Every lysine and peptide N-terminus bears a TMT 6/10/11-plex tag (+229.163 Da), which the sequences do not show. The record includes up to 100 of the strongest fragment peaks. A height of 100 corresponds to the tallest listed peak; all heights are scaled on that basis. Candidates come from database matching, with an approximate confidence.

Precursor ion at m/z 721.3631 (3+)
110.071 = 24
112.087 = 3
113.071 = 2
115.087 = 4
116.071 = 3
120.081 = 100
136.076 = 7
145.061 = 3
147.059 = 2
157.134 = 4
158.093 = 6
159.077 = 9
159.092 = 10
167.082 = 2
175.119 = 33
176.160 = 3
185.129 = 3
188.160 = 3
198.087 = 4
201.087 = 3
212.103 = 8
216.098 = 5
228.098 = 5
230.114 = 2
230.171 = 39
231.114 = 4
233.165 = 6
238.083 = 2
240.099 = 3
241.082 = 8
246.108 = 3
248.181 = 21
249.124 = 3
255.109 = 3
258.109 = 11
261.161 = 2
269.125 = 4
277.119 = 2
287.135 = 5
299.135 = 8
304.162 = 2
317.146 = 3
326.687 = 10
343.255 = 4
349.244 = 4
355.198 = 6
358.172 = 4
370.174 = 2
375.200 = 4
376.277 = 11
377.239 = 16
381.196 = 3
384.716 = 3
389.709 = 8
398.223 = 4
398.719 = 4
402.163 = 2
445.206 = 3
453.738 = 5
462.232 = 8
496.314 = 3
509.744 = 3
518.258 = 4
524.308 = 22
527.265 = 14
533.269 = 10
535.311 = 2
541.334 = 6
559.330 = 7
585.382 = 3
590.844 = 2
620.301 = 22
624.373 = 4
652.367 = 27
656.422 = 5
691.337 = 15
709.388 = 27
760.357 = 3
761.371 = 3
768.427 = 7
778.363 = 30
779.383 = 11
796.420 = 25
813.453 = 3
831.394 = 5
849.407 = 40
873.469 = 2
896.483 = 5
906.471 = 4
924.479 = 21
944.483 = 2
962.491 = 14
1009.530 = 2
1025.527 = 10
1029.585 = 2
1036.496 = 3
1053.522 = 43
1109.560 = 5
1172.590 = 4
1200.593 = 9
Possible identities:
#1 FFQGSQEFLASASASAER, 99%
Modified residues: only the fixed ones; Monoisotopic mass: 2161.0643 Da; Mass error: +1.5 ppm; Share of listed intensity explained: 74%; Bond coverage: 17 of 17; From protein: Zinc finger CCCH-type antiviral protein 1 (ZC3HAV1, Q7Z2W4); Residues: 253-270; Protein's organism: Homo sapiens; Measured neutral mass: 2161.067 Da; Stretches of unproven order: none
Ion assignments:
imm R-NH3 112.087
imm F 120.081
internal GS 145.061
internal LA-CO 157.134
y1-NH3 158.093
internal AS 159.077
y1 175.119
internal LA 185.129
internal SQ-H2O 198.087
internal AE 201.087
internal ASA-H2O 212.103
internal SQ 216.098
internal SAS-H2O 228.098
internal ASA 230.114
tag ion 230.171
internal FL-CO 233.165
internal QE-H2O 240.099
internal SAS 246.108
internal EF-CO 249.124
internal QE 258.109
internal FL 261.161
internal EF 277.119
y2-NH3 287.135
y2 304.162
internal ASAS 317.146
a1 349.244
y3-NH3 358.172
y3 375.200
b1 377.239
internal GSQE 402.163
y4-NH3 445.206
y4 462.232
a2 496.314
internal QEFL 518.258
b2 524.308
y5 533.269
y6 620.301
a3 624.373
b3 652.367
y7 691.337
b4 709.388
y8-H2O 760.357
a5 768.427
y8 778.363
b5 796.420
y9-H2O 831.394
y9 849.407
a6 896.483
b6-H2O 906.471
b6 924.479
y10-H2O 944.483
y10 962.491
a7 1025.527
b7-NH3 1036.496
b7 1053.522
y11 1109.560
a8 1172.590
b8 1200.593

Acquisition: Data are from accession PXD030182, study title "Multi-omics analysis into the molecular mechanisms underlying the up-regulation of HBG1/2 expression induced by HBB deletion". Material from Homo sapiens was analysed. Sample conditions: strain: HUDEP2; material: cells; mixed conditions: wild type and HBB knockout. Protein digestion was performed with trypsin. For these measurements the instrument was LTQ Orbitrap and fragmentation was done by HCD.